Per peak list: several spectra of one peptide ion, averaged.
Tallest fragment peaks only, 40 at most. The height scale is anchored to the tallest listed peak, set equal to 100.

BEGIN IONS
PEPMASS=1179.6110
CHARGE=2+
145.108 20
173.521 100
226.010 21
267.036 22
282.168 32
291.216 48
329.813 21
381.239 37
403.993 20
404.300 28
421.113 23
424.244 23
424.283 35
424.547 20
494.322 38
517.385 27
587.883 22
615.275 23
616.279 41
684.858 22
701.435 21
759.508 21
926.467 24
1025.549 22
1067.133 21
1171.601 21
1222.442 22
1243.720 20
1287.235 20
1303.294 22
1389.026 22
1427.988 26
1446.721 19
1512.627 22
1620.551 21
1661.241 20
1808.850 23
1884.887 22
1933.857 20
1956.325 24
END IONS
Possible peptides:
  (itraq4)-HVLC(cam)TGNVGC(cam)NENLELLK(itraq4)	0.99
Mods: an iTRAQ 4-plex tag on the N-terminus, carbamidomethylation on C4, carbamidomethylation on C10 and an iTRAQ 4-plex tag on K18
Calculated mass: 2357.2075 Da
Intensity explained: 26%
Order not shown by the fragments: C4-N7, V8-N13, L14-E15
Assignments: 291.216 -> y1, 494.322 -> b3, 381.239 -> b2, 282.168 -> b1, 404.300 -> y2, 517.385 -> y3, 926.467 -> b7, 759.508 -> y5, 145.108 -> cleaved tag

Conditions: The sample is from Plasmodium falciparum. Fragment ions were generated by HCD.